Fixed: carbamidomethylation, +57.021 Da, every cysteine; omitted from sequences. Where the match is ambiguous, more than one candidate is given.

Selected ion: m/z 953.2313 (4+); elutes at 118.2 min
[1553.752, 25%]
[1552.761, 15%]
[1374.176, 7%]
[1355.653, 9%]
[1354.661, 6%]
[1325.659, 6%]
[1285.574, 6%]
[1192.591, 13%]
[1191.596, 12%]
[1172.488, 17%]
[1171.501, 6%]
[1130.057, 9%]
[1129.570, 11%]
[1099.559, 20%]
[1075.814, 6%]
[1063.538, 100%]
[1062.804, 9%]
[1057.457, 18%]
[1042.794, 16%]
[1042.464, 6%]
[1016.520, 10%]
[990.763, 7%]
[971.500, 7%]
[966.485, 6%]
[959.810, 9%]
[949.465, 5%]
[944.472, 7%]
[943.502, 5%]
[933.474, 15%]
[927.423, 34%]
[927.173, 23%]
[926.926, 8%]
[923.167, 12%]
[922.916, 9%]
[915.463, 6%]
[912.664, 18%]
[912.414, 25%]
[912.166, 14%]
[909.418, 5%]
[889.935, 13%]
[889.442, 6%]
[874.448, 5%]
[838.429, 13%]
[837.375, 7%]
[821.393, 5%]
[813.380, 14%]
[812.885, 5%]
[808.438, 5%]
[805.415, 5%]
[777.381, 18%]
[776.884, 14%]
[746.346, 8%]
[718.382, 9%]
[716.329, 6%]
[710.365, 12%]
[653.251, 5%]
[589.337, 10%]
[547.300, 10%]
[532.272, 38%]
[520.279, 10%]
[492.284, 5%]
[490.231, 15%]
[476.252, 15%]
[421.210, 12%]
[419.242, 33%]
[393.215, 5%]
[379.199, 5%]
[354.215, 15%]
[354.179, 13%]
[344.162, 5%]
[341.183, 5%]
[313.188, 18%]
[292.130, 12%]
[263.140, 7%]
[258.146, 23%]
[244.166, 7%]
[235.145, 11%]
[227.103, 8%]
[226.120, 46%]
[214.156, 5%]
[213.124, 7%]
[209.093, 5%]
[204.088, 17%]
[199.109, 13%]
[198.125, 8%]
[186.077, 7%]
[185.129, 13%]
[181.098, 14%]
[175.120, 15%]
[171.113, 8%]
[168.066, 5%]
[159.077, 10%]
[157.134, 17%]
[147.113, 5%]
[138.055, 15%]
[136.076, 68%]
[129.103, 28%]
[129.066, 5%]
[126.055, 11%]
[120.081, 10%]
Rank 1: ALQYIESQPQKPQQTYQPQPTYQPQQYQPFR via the M+1 peak
ID confidence: 0.50
Alternative assignments: ALQYIESQPQKPQQTYQPQ[+0.9840]PTYQPQQYQPFR, 0.15
The extra dalton could be deamidation or an isotope peak.
Identified fragments for the leading candidate:
m/z 120.081: F immonium
m/z 136.076: Y immonium
m/z 157.134: a2
m/z 175.120: y1
m/z 185.129: b2
m/z 313.188: b3
m/z 354.179: internal QPQ
m/z 354.215: internal PQK
m/z 419.242: y3
m/z 476.252: b4
m/z 490.231: internal TYQP
m/z 532.272: y8++
m/z 547.300: y4
m/z 589.337: b5
m/z 710.365: y5
m/z 718.382: b6
m/z 746.346: internal PQQTYQ
m/z 776.884: y12++
m/z 777.381: y12++ isotope
m/z 805.415: b7
m/z 821.393: y6-NH3
m/z 838.429: y6
m/z 889.442: y14++
m/z 915.463: b8-H2O
m/z 933.474: b8
m/z 944.472: y15-H2O++
m/z 949.465: y7-NH3
m/z 966.485: y7
m/z 1016.520: b17++
m/z 1063.538: y8
m/z 1191.596: y9
m/z 1192.591: y9 isotope
m/z 1354.661: y10
m/z 1355.653: y10 isotope
m/z 1552.761: y12
m/z 1553.752: y12 isotope

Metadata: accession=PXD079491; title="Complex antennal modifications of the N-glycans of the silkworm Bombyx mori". The sample material stems from Bombyx mori. Experimental condition: extract: HILIC glycopeptide enrichment, trypsin in-solution digest. Protein cleavage by trypsin. Tandem mass spectra were obtained on Q Exactive HF by means of HCD fragmentation.